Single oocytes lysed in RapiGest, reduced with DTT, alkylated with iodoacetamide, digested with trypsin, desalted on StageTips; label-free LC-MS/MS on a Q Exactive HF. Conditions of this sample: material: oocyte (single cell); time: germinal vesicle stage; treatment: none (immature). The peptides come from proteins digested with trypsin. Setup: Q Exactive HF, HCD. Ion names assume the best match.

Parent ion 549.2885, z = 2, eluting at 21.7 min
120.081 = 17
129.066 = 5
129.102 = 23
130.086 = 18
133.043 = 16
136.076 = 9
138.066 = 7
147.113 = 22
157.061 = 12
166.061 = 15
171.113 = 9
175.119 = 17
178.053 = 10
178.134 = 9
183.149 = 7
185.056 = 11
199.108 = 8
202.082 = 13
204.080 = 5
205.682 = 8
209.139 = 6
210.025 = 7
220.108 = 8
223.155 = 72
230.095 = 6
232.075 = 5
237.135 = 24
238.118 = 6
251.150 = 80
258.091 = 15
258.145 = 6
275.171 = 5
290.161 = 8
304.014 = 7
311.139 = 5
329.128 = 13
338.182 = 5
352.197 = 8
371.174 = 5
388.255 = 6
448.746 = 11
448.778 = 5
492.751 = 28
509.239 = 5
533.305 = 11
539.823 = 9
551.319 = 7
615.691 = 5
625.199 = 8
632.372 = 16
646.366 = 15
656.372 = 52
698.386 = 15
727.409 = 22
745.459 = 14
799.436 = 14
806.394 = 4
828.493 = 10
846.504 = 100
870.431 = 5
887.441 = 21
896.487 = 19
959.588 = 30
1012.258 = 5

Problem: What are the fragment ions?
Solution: 147.11 is y1; 275.17 is y2; 388.26 is y3; 551.32 is y4; 698.39 is y5; 799.44 is y6; 896.49 is y7; 448.75 is y7 2+; 202.08 is b2; 129.10 is y1-H2O; 130.09 is y1-NH3; 258.15 is y2-NH3; 533.31 is y4-H2O; 185.06 is b2-NH3; 120.08 is Imm-F; 136.08 is Imm-Y

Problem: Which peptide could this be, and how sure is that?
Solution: SNPTFYLQK (strong, 90%)
Looks chimeric with: LPC[Carbamidomethyl]APSPISR (2+), giving 175.12 is y1; 371.17 is b3; 656.37 is y6; 727.41 is y7; 887.44 is y8